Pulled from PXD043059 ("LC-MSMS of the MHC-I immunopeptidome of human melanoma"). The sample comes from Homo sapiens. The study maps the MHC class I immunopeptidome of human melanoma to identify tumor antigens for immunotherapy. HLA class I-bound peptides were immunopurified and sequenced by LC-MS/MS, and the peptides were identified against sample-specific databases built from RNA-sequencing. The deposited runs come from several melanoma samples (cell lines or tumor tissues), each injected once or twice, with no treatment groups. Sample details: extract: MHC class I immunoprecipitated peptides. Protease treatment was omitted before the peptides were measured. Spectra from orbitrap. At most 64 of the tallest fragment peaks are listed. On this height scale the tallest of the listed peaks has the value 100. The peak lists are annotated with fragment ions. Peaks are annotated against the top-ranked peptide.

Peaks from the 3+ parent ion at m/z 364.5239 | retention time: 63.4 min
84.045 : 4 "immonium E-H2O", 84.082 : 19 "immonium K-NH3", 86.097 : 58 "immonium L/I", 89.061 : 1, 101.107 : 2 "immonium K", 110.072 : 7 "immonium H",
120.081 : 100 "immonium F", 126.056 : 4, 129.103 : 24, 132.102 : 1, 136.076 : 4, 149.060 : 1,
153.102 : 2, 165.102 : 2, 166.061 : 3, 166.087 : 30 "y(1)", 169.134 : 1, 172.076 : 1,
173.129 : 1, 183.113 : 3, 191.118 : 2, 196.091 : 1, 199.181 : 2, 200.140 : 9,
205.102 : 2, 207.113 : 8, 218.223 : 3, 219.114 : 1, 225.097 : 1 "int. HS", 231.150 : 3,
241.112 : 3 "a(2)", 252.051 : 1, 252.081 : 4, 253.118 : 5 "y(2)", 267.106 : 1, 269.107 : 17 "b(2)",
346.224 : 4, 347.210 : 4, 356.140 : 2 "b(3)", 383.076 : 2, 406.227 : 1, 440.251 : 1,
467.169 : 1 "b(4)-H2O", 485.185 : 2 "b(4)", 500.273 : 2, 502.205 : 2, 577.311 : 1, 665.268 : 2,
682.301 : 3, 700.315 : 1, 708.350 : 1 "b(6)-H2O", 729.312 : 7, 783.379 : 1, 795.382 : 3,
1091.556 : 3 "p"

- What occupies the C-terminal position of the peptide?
  Phenylalanine (F).

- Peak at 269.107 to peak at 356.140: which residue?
  The spacing comes out at 87.033. That corresponds to serine (S), residue mass 87.032.

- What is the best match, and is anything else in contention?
  MHSEKLLSF - 99%

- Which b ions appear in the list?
  b2, b3 and b4.

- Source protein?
  Nuclear receptor subfamily 1 group D member 1 (NR1D1, P20393), residues 601 to 609.

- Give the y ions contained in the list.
  y1 and y2.

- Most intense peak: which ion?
  m/z 120.081 is labelled immonium F, which refers to the immonium ion of phenylalanine.